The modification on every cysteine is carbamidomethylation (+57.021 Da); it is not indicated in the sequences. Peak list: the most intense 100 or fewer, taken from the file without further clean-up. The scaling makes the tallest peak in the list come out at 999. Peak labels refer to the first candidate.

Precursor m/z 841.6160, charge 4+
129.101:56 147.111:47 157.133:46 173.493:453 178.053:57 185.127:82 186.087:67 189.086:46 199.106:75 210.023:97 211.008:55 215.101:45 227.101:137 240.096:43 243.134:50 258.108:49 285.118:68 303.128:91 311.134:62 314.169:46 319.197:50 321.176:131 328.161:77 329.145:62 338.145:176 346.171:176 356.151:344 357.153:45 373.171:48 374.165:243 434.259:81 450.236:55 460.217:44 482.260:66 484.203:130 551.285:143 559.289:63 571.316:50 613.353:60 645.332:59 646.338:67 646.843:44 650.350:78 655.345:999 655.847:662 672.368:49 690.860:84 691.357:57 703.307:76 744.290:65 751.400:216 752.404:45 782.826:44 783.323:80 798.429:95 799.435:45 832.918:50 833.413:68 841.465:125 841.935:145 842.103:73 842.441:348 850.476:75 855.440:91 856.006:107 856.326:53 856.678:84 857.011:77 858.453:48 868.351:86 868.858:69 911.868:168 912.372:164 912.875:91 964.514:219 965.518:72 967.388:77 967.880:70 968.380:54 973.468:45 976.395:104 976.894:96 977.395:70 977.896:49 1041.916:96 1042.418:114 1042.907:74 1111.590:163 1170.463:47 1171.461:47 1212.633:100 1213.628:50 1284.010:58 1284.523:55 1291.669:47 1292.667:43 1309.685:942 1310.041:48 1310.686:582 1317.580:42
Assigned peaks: y6-NH3 655.345, y17 2+ 911.868, y17 2+ iso1 912.372, y3 321.176, int QPEE 484.203, y19 2+ iso1 1042.418, y23 3+ 856.006, y18 2+ 976.395, y18 2+ iso1 976.894, y19 2+ 1041.916, b8 798.429, y17 2+ iso2 912.875, y16 2+ 868.351, b2 185.127, y4 434.259, y14 2+ iso1 783.323, y18-H2O 2+ 967.388, y18 2+ iso2 977.395, y16 2+ iso1 868.858, int PEEQME 744.290, b6 613.353, y1-H2O 129.101, y5 571.316, y6 672.368, y18 2+ iso3 977.896, y7 858.453, int ESVG 373.171, y1 147.111, y21 2+ 1170.463, a2 157.133, int ALE 314.169, y8 973.468, b8 iso1 799.435, y14 2+ 782.826, y12 1317.580
Putative IDs:
1. IALESVGQPEEQMESGNCSGGDDDWTHLSSK	99%
Theoretical neutral mass: 3362.4303 Da; Source protein: Sequestosome-1 (Sqstm1, Q64337); Protein positions: 316-346; Taxon: Mus musculus; Observed mass: 3362.435 Da
Another precursor seems to contribute: STGGAPTFNVTVTMTAK (2+, m/z 841.92): b2 189.086, b4 303.128, y3 319.197, b5 374.165, y4 450.236, y5 551.285, y6 650.350, y7 751.400, y9 964.514, y11 1212.633, y12 1309.685

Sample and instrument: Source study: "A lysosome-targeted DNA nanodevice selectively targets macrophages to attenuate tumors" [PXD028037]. Material from Mus musculus was analysed. Peptides were produced with trypsin as the protease. MS instrument: Orbitrap Fusion Lumos | fragmentation: HCD.